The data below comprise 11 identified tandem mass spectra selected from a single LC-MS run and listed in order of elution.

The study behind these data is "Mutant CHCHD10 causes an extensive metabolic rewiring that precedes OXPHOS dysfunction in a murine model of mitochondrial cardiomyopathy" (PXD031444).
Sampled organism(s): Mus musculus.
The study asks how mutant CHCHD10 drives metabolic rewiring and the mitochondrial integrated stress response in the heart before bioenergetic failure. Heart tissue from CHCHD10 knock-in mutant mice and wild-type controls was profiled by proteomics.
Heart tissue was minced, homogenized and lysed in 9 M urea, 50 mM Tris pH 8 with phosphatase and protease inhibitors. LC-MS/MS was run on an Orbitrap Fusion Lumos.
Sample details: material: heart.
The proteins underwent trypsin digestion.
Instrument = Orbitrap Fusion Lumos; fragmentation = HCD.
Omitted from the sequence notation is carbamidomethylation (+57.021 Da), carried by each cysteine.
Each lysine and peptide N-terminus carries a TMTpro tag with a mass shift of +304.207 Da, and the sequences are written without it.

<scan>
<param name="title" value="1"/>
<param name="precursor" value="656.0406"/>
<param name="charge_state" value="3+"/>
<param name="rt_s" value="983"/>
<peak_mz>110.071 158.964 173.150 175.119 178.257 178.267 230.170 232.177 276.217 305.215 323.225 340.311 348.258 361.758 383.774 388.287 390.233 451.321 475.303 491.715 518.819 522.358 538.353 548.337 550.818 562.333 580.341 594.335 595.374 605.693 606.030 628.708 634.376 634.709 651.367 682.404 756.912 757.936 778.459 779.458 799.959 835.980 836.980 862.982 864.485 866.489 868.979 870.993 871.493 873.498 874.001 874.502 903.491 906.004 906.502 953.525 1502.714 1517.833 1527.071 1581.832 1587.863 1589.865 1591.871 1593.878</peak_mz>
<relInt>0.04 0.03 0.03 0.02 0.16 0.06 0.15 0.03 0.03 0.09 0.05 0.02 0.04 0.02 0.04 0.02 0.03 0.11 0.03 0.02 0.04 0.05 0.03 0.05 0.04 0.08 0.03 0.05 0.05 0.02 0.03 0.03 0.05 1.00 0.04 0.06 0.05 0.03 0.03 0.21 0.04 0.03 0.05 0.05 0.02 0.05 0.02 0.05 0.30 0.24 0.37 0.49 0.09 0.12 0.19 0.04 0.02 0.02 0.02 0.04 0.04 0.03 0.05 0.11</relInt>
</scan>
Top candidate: M[Oxidation]KESSPSGSK (good)
Fragment assignments:
intact tag: 305.22
y5(2+): 390.23
y1: 451.32
y2: 538.35
b4(2+): 550.82
b5(2+): 594.34
y3: 595.37
precursor-CH4SO(3+): 634.71
y4: 682.40
y9(2+): 757.94
y5: 779.46
y6: 866.49
y7: 953.53

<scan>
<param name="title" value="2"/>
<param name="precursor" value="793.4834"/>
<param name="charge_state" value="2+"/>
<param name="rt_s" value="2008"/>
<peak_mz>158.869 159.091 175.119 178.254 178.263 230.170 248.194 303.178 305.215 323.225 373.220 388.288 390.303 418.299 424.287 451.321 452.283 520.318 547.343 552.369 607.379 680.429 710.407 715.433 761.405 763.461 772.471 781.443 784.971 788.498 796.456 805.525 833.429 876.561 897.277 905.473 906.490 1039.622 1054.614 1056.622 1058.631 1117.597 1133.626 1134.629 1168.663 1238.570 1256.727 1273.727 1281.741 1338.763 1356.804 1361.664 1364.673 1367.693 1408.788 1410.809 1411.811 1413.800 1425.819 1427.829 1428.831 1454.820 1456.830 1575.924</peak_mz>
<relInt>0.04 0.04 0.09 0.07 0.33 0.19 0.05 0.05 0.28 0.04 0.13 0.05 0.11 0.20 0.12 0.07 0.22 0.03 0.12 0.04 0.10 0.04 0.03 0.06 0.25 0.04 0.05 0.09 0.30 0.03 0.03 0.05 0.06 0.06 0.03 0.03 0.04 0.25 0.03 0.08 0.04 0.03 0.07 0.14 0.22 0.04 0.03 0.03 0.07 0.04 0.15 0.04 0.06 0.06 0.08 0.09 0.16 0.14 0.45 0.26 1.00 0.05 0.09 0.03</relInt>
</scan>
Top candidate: IEYAKPTR (firm)
Fragment assignments:
y1: 175.12
intact tag: 305.22
y3: 373.22
a1: 390.30
b1: 418.30
y6(2+): 520.32
b2: 547.34
b5(2+): 607.38
b3: 710.41
b4: 781.44
precursor-NH3(2+): 784.97
y4-NH3: 788.50
int(EYAK): 796.46
y4: 805.53
y5: 876.56
y6: 1039.62
y7: 1168.66

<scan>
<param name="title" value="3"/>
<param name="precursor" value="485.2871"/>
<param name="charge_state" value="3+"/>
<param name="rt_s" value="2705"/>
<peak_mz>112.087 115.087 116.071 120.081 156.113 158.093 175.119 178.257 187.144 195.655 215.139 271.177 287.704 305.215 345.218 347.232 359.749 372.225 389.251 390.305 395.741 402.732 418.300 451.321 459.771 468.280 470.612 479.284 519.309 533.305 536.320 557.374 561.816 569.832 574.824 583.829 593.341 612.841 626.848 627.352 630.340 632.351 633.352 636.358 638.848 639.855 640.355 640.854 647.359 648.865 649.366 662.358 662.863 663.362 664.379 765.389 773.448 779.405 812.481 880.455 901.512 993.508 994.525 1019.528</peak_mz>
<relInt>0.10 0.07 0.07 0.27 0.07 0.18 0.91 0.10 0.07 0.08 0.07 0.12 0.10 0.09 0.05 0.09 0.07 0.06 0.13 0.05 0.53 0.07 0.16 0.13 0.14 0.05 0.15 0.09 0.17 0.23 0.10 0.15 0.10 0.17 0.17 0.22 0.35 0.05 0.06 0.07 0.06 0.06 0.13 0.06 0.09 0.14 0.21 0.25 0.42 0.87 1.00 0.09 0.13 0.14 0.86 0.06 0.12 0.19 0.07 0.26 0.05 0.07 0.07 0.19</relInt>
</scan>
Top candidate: IRTDAGFTLR (firm)
Fragment assignments:
imm. R-NH3: 112.09
imm. F: 120.08
y1-NH3: 158.09
y1: 175.12
int(TL-CO): 187.14
int(TL): 215.14
y2-NH3: 271.18
b2(2+): 287.70
intact tag: 305.22
y3-NH3: 372.23
y3: 389.25
a1: 390.31
b4(2+): 395.74
b1: 418.30
b6(2+): 459.77
precursor-H2O(3+): 479.28
b7(2+): 533.31
y4: 536.32
b2-NH3: 557.37
b8-H2O(2+): 574.82
b8(2+): 583.83
y5: 593.34
y6: 664.38
b4-NH3: 773.45
y7: 779.41
y8: 880.46
b6-NH3: 901.51
y9-NH3: 1019.53

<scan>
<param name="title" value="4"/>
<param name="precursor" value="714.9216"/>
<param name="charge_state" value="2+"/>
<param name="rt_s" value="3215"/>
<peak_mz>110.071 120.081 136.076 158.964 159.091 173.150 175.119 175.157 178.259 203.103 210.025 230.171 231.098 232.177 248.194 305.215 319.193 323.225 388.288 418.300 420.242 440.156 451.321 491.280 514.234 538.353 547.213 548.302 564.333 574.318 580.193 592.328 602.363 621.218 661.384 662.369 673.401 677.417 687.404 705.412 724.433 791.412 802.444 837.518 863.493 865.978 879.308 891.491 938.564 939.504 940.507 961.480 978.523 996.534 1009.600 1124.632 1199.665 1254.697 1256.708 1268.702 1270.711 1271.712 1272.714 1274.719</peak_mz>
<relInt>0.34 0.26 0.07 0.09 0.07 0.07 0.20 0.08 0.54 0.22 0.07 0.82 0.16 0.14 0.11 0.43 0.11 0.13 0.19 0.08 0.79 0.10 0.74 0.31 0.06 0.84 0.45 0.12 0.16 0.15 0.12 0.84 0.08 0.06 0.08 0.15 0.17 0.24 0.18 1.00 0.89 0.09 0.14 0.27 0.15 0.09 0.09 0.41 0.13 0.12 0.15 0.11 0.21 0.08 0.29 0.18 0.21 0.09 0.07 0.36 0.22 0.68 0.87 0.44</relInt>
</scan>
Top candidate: DATIWSK (firm)
Fragment assignments:
imm. W: 159.09
intact tag: 305.22
b1: 420.24
y1: 451.32
b2: 491.28
y2: 538.35
a3: 564.33
b3-H2O: 574.32
b3: 592.33
a4: 677.42
b4-H2O: 687.40
b4: 705.41
y3: 724.43
y4: 837.52
a5: 863.49
b5: 891.49
y5: 938.56
b6: 978.52
y6: 1009.60

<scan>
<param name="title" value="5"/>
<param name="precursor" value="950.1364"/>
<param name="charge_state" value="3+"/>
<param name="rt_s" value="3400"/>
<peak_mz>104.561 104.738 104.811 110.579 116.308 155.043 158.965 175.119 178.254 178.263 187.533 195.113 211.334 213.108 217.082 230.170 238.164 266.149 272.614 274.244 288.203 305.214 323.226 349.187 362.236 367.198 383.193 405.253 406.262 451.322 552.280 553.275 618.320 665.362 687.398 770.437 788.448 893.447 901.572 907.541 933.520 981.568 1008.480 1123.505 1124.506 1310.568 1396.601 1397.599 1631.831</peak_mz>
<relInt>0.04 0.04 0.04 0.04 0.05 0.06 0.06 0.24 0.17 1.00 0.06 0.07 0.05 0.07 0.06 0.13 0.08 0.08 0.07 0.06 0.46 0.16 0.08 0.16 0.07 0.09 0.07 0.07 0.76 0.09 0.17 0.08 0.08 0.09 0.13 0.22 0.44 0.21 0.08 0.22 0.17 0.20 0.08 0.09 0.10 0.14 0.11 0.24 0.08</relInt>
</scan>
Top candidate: TPPSTPPATANLSADDDFQNTDLR (good)
Fragment assignments:
y1: 175.12
int(PPA): 266.15
y2: 288.20
intact tag: 305.21
int(TPPA): 367.20
int(PPST): 383.19
b1: 406.26
int(PPATAN): 552.28
y5: 618.32
b4: 687.40
b5-H2O: 770.44
b5: 788.45
y7: 893.45
y8: 1008.48
y9: 1123.51
y9 13C: 1124.51
y12: 1396.60

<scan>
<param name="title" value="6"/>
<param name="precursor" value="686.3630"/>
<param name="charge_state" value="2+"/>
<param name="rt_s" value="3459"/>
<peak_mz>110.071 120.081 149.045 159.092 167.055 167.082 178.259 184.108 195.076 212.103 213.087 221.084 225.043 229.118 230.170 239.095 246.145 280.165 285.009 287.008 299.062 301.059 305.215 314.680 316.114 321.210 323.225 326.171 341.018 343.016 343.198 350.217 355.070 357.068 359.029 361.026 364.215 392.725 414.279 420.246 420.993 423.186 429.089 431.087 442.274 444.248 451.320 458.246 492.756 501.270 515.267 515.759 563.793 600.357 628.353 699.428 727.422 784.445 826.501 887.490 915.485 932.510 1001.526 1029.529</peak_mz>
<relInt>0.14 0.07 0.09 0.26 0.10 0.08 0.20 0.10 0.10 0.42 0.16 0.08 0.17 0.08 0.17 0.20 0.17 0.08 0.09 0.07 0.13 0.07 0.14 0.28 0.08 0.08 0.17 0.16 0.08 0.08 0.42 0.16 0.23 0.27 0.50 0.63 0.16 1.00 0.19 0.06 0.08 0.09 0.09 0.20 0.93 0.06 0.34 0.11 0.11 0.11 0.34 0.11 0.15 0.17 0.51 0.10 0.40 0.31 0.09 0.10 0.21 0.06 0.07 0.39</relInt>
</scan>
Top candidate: HWVGMNPNL (firm)
Fragment assignments:
imm. H: 110.07
imm. W: 159.09
int(NP-CO): 184.11
int(NP): 212.10
y2-NH3: 229.12
y2: 246.15
intact tag: 305.22
y3-NH3: 326.17
y3: 343.20
b4(2+): 392.73
a1: 414.28
b1: 442.27
b5(2+): 458.25
b6(2+): 515.27
b7(2+): 563.79
a2: 600.36
b2: 628.35
a3: 699.43
b3: 727.42
b4: 784.45
a5: 887.49
b5: 915.49
a6: 1001.53
b6: 1029.53

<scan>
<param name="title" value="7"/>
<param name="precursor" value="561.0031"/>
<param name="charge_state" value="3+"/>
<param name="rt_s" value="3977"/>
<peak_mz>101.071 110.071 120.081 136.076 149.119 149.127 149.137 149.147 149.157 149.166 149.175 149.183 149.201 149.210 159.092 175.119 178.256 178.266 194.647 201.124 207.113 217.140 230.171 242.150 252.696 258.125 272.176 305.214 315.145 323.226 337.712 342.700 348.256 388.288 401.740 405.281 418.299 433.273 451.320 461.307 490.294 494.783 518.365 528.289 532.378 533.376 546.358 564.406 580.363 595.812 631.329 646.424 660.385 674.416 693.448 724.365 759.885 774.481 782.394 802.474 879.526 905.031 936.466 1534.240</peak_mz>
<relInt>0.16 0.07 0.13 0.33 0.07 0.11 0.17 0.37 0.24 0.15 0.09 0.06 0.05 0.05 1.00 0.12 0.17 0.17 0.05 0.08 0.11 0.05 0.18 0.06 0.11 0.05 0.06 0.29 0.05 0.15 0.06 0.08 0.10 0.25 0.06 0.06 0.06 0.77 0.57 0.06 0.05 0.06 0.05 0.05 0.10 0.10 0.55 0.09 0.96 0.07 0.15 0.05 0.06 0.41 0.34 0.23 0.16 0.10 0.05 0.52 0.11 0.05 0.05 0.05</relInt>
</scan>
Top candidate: QIQQWIEK (firm)
Fragment assignments:
imm. Q: 101.07
imm. W: 159.09
int(IQ): 242.15
intact tag: 305.21
int(QW): 315.15
a1: 405.28
b1: 433.27
y1: 451.32
a2: 518.37
b2: 546.36
y2: 580.36
a3: 646.42
b3: 674.42
y3: 693.45
a4: 774.48
b4: 802.47
y4: 879.53

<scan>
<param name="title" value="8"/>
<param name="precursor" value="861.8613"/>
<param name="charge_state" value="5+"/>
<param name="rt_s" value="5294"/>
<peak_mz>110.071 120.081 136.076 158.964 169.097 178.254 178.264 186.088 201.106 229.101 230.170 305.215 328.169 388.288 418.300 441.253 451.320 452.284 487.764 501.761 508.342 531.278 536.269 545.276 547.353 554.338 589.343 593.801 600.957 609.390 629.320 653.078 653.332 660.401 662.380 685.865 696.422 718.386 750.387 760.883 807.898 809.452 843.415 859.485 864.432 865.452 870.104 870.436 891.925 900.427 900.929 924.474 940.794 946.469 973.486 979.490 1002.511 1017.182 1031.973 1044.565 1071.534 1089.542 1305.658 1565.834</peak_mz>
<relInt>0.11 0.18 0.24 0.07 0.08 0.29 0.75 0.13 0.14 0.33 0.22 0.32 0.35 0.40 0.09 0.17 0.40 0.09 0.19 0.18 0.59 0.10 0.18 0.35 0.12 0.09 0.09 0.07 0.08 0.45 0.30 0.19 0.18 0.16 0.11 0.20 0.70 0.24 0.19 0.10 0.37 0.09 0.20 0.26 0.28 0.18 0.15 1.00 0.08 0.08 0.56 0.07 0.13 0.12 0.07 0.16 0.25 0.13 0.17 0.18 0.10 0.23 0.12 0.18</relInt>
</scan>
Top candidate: FHEFHSPALEDADFDNKPMVLLVGQYSTGK (firm)
Fragment assignments:
imm. H: 110.07
imm. F: 120.08
imm. Y: 136.08
int(PA): 169.10
int(GQ): 186.09
int(PM-CO): 201.11
int(PM): 229.10
intact tag: 305.22
int(PMV): 328.17
int(PMVL): 441.25
y1: 451.32
b1: 452.28
b5(2+): 501.76
y2: 508.34
b6-H2O(2+): 536.27
b6(2+): 545.28
int(NK): 547.35
int(PMVLL): 554.34
b2: 589.34
b7(2+): 593.80
b13(3+): 600.96
y3: 609.39
b8(2+): 629.32
int(DNK): 662.38
b9(2+): 685.87
y4: 696.42
b3: 718.39
b10(2+): 750.39
b11(2+): 807.90
int(FDNK): 809.45
b12(2+): 843.42
y5: 859.49
b4: 865.45
b17(3+): 870.44
b13-H2O(2+): 891.93
b13(2+): 900.93
b19(3+): 946.47
b20(3+): 979.49
b5: 1002.51
b21(3+): 1017.18
b15(2+): 1031.97
y7: 1044.57
b6-H2O: 1071.53
b6: 1089.54

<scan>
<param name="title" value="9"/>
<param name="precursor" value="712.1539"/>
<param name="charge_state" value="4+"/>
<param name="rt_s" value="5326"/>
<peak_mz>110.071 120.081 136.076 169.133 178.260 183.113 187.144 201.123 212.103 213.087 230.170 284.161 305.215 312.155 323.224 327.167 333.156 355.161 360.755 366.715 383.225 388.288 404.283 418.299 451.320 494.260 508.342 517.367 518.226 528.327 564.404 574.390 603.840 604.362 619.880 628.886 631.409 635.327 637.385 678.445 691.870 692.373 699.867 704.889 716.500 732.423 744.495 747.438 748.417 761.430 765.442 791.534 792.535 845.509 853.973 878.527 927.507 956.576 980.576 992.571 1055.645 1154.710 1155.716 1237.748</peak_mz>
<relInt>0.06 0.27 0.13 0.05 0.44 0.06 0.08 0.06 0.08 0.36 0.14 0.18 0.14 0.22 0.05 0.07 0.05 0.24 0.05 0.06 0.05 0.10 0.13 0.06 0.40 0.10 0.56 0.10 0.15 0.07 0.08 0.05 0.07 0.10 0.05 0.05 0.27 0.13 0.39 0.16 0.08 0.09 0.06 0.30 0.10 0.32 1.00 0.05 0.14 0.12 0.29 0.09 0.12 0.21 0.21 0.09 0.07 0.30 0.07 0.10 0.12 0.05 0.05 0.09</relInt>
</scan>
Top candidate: VAEQLFFGQITTGAQDDLRK (good)
Fragment assignments:
imm. F: 120.08
intact tag: 305.22
int(FGQ): 333.16
y3(2+): 360.76
b1: 404.28
y1: 451.32
y8(2+): 603.84
b3: 604.36
y10(2+): 704.89
b4: 732.42
y11(2+): 761.43
b5: 845.51
y13(2+): 853.97
y14(2+): 927.51
b6: 992.57

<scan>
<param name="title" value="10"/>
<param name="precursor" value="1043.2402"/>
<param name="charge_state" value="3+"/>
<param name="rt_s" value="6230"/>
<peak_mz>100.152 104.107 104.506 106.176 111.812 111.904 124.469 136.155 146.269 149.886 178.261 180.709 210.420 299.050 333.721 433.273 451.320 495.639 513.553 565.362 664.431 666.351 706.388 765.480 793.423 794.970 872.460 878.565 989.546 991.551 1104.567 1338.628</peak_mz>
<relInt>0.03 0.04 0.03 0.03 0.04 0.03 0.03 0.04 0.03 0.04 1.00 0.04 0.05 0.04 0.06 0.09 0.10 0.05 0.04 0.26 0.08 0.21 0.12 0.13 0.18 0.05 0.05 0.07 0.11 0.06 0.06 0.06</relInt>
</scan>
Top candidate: QLCSPVDNIQIFTNDSLLTVNK (good)
Fragment assignments:
b1: 433.27
y1: 451.32
y2: 565.36
y3: 664.43
b3: 706.39
y4: 765.48
b4: 793.42
b5-H2O: 872.46
y5: 878.57
b6: 989.55
b7: 1104.57

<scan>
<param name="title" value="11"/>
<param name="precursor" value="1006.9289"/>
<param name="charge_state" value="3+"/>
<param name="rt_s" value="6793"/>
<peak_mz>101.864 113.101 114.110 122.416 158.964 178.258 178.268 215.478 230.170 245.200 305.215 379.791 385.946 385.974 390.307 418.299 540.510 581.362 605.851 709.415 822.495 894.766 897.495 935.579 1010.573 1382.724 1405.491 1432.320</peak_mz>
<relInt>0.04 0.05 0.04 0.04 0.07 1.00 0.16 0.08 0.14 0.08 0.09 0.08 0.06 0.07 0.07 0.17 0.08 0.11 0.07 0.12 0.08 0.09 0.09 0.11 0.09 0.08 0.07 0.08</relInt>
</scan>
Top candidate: LYQSTLLQDGLKDLLEEK (good)
Fragment assignments:
intact tag: 305.22
a1: 390.31
b1: 418.30
b2: 581.36
b3: 709.42
y4: 822.50
b5: 897.50
y5: 935.58
b6: 1010.57